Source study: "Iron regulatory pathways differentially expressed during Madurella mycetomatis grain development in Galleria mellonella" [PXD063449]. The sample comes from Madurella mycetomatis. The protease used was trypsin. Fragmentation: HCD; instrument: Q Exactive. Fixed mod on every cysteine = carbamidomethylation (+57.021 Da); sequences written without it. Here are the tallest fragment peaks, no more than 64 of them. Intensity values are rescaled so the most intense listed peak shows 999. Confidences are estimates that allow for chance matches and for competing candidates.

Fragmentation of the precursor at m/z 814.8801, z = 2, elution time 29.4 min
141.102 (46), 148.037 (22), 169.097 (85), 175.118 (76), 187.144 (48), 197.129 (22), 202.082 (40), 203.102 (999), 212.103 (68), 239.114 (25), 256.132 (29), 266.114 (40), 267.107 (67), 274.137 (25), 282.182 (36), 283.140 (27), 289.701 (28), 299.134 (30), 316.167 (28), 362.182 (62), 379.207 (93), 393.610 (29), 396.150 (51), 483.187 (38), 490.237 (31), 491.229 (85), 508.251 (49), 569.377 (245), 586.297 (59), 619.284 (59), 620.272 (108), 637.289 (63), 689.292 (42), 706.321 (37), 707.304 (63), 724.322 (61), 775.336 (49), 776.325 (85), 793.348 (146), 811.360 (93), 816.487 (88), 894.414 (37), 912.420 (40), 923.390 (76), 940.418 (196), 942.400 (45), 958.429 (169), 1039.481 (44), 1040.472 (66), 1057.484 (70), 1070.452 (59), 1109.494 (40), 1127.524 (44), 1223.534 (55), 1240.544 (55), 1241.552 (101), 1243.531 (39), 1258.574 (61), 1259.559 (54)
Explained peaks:
203.102  y2 +PS
274.137  y3 +A
379.207  b3 +QLH
508.251  b4 +E
637.289  b5 +E
724.322  b6 +S
811.360  b7 +S
958.429  b8 +F
1057.484  b9 +V
1258.574  b11 +SN
256.132  y3-H2O
362.182  b3-NH3
490.237  b4-H2O
491.229  b4-NH3
619.284  b5-H2O
620.272  b5-NH3
706.321  b6-H2O
707.304  b6-NH3
793.348  b7-H2O
940.418  b8-H2O
1039.481  b9-H2O
1040.472  b9-NH3
1240.544  b11-H2O
1241.552  b11-NH3
141.102  internal-PA-CO
169.097  internal-PA
202.082  internal-SN
212.103  internal-NP
239.114  internal-HE-CO
267.107  internal-HE
283.140  internal-NPA
299.134  internal-SNP
396.150  internal-HEE
Proposed sequence: QLHEESSFVSNPAPS, probability 99%
Formula: C70H105N19O26 | Backbone bonds with an ion: 10 of 14 | Protein: Woronin body major protein (MMYC01_210420, A0A175VPL2) | Protein positions: 295-309 | Observed mass: 1627.746 Da | Termini: one end was not made by the enzyme